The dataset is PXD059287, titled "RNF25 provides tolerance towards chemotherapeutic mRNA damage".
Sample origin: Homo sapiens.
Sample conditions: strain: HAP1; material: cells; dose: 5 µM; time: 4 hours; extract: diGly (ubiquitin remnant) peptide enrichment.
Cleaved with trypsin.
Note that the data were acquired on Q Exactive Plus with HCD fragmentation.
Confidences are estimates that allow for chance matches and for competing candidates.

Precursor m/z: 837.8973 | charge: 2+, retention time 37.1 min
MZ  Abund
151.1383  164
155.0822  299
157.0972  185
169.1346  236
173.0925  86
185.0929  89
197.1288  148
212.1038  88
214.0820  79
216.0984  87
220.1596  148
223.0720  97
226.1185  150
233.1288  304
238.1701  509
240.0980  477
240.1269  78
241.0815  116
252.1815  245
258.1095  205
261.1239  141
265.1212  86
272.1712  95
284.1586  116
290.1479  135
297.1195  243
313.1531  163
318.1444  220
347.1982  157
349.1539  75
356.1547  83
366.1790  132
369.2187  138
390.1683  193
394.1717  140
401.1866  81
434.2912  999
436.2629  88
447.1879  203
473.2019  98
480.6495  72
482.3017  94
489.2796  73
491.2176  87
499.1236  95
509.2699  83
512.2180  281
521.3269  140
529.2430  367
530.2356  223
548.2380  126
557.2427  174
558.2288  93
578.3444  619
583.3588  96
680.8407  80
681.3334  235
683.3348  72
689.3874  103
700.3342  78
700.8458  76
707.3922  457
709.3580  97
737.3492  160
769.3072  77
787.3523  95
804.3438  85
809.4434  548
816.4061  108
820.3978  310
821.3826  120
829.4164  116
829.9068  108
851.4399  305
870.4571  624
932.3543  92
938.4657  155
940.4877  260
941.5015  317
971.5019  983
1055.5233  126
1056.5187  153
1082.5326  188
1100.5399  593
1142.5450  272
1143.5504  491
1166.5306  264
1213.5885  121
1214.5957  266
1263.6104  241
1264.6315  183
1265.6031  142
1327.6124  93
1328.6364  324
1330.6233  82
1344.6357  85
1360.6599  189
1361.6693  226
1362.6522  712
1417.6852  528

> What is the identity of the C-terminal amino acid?
Lysine, symbol K.

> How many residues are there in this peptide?
15 amino acid residues.

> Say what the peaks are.
y1 +K(+4.03): 151.1383
y2 +S: 238.1701
y4 +PV: 434.2912
y5 +S: 521.3269
y6 +G: 578.3444
y7 +E: 707.3922
y8 +Y: 870.4571
y9 +T: 971.5019
y10 +E: 1100.5399
y11 +Y: 1263.6104
y12 +P: 1360.6599
y12++: 680.8407
y13 +G: 1417.6852
b2 +EQ: 258.1095
y2-H2O: 220.1596
y7-H2O: 689.3874
y10-H2O: 1082.5326
y13-H2O++: 700.3342
b2-H2O: 240.0980
b2-NH3: 241.0815
b3-H2O: 297.1195
b4-H2O: 394.1717
b5-H2O: 557.2427
b5-NH3: 558.2288
GPY internal: 318.1444
PYE internal: 390.1683
GPYE internal: 447.1879
PYET internal: 491.2176
y12 M+1: 1361.6693

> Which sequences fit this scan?
EQGPYETYEGSPVSK(+4.03) 99%

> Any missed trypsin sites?
Zero.

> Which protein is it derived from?
Ribonucleoside-diphosphate reductase large subunit (RRM1, P23921), residues 549 to 563.

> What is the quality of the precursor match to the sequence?
The theoretical m/z is 837.8934, which gives an error of +4.7 ppm.

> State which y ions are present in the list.
y1, y2, y4, y5, y6, y7, y8, y9, y10, y11, y12 and y13.